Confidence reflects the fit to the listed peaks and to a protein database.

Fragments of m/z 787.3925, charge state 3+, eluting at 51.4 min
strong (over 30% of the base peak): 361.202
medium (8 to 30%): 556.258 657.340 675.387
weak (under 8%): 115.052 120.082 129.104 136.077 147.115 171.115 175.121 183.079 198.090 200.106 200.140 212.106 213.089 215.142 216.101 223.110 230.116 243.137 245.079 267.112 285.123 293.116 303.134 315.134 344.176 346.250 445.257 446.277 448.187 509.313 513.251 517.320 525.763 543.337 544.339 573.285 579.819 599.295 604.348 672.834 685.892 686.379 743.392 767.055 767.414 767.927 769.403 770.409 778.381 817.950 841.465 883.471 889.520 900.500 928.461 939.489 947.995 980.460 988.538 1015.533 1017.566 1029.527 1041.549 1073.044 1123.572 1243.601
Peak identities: 147.115: y1, 346.250: y3, 579.819: y10(2+), 685.892: y12(2+), 817.950: y14(2+), 883.471: y15(2+), 947.995: y16(2+), 1029.527: y17(2+), 1073.044: y18(2+), 1123.572: y19(2+), 115.052: b1, 216.101: b2, 303.134: b3, 129.104: y1-H2O, 939.489: y16-NH3(2+), 198.090: b2-H2O, 285.123: b3-H2O, 448.187: b4-H2O, 136.077: immonium Y
ID: (+43.01)-ATSYEMTYIVRPDLESDAKK
Confidence in the match: fairly high, 85%
Also possible: -
PTMs: carbamylation on the N-terminus
Monoisotopic mass: 2359.1366 Da
Precursor neutral mass: 2359.156 Da

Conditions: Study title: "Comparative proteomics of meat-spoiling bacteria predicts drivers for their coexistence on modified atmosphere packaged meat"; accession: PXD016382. The sample: material: bacterial cells; medium: meat simulation medium; time: exponential growth phase. The protease here was trypsin. Data were collected with HCD fragmentation on Q Exactive HF-X.